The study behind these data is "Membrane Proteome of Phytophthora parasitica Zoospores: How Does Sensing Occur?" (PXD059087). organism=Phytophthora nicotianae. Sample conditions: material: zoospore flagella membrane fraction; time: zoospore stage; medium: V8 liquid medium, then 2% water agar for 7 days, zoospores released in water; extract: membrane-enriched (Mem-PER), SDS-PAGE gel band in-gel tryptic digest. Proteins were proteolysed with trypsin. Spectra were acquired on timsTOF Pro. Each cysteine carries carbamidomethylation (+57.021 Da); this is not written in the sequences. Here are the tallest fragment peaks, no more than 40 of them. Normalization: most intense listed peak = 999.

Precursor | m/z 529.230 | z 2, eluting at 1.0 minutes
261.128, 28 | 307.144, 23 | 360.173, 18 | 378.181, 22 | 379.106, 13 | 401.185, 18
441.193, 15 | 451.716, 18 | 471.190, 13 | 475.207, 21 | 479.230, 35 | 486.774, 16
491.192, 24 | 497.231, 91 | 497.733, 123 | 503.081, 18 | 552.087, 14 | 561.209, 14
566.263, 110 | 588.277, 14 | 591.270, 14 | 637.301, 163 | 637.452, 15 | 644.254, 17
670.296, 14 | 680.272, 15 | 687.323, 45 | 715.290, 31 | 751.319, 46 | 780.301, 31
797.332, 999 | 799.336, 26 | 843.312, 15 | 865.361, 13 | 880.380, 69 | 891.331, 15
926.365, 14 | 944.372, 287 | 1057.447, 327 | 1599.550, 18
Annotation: 261.13 b2, 307.14 y2, 360.17 y3-H2O, 378.18 y3, 479.23 y4, 497.23 prec-CH4SO++, 566.26 y5, 637.30 y6, 680.27 b6, 751.32 b7, 780.30 y7-NH3, 797.33 y7, 926.37 y8-H2O, 944.37 y8, 1057.45 prec
Plausible peptides:
1. LM(ox)CASTACK (99%)
Modified residues: oxidation on M2 | Elemental formula: C40H72N12O15S3 | Explained intensity: 78% | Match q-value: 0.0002 | Precursor neutral mass: 1056.445 Da | Residues whose order the peaks leave open: C8-K9